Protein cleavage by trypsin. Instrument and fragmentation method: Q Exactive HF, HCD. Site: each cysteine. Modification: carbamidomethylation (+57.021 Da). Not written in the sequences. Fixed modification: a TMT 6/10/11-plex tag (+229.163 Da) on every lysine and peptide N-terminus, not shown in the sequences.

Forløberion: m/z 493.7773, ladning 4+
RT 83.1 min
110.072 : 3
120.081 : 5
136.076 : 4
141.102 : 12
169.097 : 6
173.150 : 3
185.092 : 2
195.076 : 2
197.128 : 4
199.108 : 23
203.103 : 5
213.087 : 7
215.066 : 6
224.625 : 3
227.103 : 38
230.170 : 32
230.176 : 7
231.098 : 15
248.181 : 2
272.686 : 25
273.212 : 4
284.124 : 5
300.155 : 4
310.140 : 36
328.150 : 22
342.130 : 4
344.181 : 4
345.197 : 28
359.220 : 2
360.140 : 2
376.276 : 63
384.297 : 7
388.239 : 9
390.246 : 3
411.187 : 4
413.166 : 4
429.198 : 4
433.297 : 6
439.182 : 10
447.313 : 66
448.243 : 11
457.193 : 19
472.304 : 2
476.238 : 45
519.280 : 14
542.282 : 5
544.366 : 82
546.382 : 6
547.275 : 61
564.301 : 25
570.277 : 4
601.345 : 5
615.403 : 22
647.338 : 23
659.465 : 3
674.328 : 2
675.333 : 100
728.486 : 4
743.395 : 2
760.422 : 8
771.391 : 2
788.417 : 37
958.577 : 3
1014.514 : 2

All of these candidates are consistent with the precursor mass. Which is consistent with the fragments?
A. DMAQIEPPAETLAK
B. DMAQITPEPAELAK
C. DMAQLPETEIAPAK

The answer is C, DMAQLPETEIAPAK. Totals of matched b and y ions: 9 for A, 7 for B and 13 for C.

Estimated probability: 0.99
Peak annotations: 376.28 = y1, 447.31 = y2, 544.37 = y3, 272.69 = y3^2+, 615.40 = y4, 728.49 = y5, 958.58 = y7, 345.20 = b1, 476.24 = b2, 547.28 = b3, 675.33 = b4, 788.42 = b5, 1014.51 = b7, 771.39 = b5-17, 448.24 = a2, 519.28 = a3, 647.34 = a4, 760.42 = a5, 141.10 = int AP-28, 169.10 = int AP, 199.11 = int PE-28, 203.10 = int ET-28, 213.09 = int ET-18, 227.10 = int PE, 231.10 = int ET, 310.14 = int PET-18, 328.15 = int PET, 342.13 = int ETE-18, 344.18 = int TEI, 360.14 = int ETE, 457.19 = int PETE, 570.28 = int PETEI, 230.17 = whole tag